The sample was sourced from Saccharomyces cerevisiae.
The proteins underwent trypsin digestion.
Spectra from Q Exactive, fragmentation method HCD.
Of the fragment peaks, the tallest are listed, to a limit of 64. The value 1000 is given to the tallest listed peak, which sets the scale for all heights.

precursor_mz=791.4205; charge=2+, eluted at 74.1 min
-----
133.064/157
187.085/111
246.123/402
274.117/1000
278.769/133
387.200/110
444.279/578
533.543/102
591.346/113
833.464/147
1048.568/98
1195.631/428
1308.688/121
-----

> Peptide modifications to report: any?
Modifications to report: none.

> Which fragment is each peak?
a2 (246.123) | b2 (274.117) | b3 (387.200) | y4 (444.279) | y5 (591.346) | y7 (833.464) | y9 (1048.568) | y10 (1195.631)

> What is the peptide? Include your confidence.
SWIFNTEIFPTVK [0.99]

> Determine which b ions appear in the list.
b2 and b3.

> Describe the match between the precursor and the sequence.
Theoretical m/z 791.4192; mass error +1.6 ppm.